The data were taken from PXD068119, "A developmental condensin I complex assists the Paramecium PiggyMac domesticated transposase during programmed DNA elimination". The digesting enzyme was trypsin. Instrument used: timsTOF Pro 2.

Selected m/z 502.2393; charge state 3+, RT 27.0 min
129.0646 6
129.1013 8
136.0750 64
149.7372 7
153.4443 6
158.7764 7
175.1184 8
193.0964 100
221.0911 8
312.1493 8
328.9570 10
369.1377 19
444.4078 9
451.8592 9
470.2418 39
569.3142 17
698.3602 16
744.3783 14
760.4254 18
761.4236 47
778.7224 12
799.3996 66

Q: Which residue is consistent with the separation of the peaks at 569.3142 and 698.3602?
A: The residue matching the gap of 129.0460 is glutamate (E), residue mass 129.0426.

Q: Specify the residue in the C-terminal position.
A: Arginine (R).

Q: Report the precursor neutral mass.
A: 1503.696 Da, the result of (m/z minus 1.00728) times 3.

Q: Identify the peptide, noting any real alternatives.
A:
* GYEEQVTEVGTHR | firm, 99%

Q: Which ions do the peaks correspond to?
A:
mz,ion
175.1184,y1
470.2418,y4
569.3142,y5
698.3602,y6
799.3996,y7
221.0911,b2
193.0964,a2
136.0750,imm Y

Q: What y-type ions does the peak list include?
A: y1, y4, y5, y6 and y7.

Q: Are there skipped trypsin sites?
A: It has none.